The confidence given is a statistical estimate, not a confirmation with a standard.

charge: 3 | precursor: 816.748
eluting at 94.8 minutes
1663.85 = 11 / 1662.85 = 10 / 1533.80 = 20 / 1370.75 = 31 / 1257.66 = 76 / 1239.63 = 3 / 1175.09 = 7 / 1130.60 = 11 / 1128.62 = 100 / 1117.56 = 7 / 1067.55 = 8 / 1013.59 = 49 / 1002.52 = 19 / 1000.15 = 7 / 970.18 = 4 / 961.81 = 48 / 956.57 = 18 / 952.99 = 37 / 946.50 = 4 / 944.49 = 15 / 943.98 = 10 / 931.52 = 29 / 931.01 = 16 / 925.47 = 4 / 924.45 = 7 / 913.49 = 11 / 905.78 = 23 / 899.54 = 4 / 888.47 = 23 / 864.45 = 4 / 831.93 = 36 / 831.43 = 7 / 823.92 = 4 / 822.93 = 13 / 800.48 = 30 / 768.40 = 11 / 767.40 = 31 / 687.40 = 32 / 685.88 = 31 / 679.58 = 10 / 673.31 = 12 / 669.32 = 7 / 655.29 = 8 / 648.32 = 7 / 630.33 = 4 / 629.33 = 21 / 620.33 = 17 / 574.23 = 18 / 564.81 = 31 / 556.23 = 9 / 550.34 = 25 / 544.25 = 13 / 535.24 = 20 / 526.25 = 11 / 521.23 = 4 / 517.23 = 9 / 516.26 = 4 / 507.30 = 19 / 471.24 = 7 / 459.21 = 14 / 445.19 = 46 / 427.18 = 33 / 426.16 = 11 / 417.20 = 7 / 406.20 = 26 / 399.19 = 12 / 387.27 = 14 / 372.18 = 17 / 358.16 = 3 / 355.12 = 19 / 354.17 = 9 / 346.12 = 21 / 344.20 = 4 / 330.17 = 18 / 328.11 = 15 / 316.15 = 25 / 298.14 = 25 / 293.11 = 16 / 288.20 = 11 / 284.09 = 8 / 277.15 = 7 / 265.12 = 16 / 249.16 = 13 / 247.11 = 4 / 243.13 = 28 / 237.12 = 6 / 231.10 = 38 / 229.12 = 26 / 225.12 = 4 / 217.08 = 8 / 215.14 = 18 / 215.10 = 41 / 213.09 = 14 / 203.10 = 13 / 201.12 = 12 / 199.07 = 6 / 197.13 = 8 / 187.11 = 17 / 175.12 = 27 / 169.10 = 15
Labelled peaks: y(1) 175.12 | a(2) 187.11 | int. DT-H2O 199.07 | int. EV-CO 201.12 | int. TE-CO 203.10 | int. TE-H2O 213.09 | b(2) 215.10 | int. EI-CO 215.14 | int. DT 217.08 | int. EI-H2O 225.12 | int. EV 229.12 | int. TE 231.10 | int. EI 243.13 | int. YL-CO 249.16 | int. EY-CO 265.12 | int. YL 277.15 | y(2) 288.20 | int. EY 293.11 | b(3)-H2O 298.14 | b(3) 316.15 | int. DTE-H2O 328.11 | int. TEV 330.17 | y(5) 2+ 344.20 | int. DTE 346.12 | int. EIE-H2O 354.17 | int. EVE 358.16 | int. EIE 372.18 | y(3) 387.27 | int. IEY 406.20 | a(4) 417.20 | b(4)-H2O 427.18 | b(4) 445.19 | int. TEVE 459.21 | int. EVEI 471.24 | y(9) 2+ 507.30 | int. YLEN(+0.98) 521.23 | b(5)-H2O 526.25 | int. EIEY 535.24 | y(4) 550.34 | y(10) 2+ 564.81 | y(11)-H2O 2+ 620.33 | y(11) 2+ 629.33 | b(6)-H2O 655.29 | b(6) 673.31 | y(12) 2+ 685.88 | y(5) 687.40 | y(13) 2+ 767.40 | y(6) 800.48 | y(14)-H2O 2+ 822.93 | y(14) 2+ 831.93 | y(15) 2+ 888.47 | y(7) 899.54 | y(16)-H2O 2+ 943.98 | y(16)-H2O 2+ 13C 944.49 | y(16) 2+ 952.99 | y(8) 956.57 | y(17) 2+ 1002.52 | y(9) 1013.59 | y(19) 2+ 1117.56 | y(10) 1128.62 | y(20) 2+ 1175.09 | y(11)-H2O 1239.63 | y(11) 1257.66 | y(12) 1370.75 | y(13) 1533.80 | y(14) 1662.85 | y(14) 13C 1663.85
Ranked matches:
#1 VDTEVEIEYLEN(+0.98)GGVLHYVLR	near certain, 99%
Formula: C110H170N26O37; Protein: Aconitate hydratase (Pden_4301, A1BA21); Protein positions: 894-914; Taxon: Paracoccus denitrificans

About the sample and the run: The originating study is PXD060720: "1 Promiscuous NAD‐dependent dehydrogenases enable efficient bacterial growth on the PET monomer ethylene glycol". Species: Paracoccus denitrificans SD1. Cell pellets lysed in detergent with heat and sonication, reduced (TCEP), alkylated (iodoacetamide), SP3 cleanup and tryptic digest, C18 desalting; nanoLC C18 reversed-phase, Orbitrap, data-independent acquisition. Conditions of this sample: material: cells. Protein cleavage by trypsin. The instrument in this experiment was Orbitrap Exploris 480; ions were fragmented by HCD.